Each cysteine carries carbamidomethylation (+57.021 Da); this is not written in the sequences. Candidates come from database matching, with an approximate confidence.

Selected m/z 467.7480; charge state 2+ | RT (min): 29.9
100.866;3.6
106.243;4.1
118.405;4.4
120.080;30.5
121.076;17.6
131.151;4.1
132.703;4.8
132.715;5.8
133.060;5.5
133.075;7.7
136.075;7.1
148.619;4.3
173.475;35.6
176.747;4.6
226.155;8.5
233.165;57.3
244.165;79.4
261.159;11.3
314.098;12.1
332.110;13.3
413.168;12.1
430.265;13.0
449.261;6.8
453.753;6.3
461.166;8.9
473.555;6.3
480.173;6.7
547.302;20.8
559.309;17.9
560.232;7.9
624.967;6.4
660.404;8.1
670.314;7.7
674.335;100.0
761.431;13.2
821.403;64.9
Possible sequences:
#1 LFDESVPK, probability 0.99
Mods: none; Molecular formula: C43H67N9O14; Precursor error: +0.7 ppm; Explained intensity: 65%; Backbone bonds with an ion: 5 of 7; Protein's organism: Schizosaccharomyces japonicus; Precursor neutral mass: 933.481 Da
Interpreted peaks:
m/z 244.165: y2
m/z 430.265: y4
m/z 559.309: y5
m/z 674.335: y6
m/z 821.403: y7
m/z 261.159: b2
m/z 226.155: y2-18
m/z 233.165: a2
m/z 314.098: internal DES-18
m/z 332.110: internal DES
m/z 120.080: Imm-F

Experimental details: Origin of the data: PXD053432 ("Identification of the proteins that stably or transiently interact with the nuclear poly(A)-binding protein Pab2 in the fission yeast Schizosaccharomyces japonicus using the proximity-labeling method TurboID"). The sample was obtained from Schizosaccharomyces japonicus. Cells lysed in RIPA buffer; biotinylated proteins captured on streptavidin beads, trypsin-digested, desalted on SOLAµ plates; label-free nanoLC-MS/MS (Easy-nLC 1200, 60-min C18 gradient) on Orbitrap Fusion; MaxQuant search. Conditions of this sample: material: vegetative cells; genotype: Pab2-TurboID fusion; treatment: bait: Pab2-TurboID proximity labeling; extract: streptavidin enrichment of biotinylated proteins. The digesting enzyme was trypsin. The measurements used Orbitrap Fusion as the mass spectrometer and HCD for fragmentation.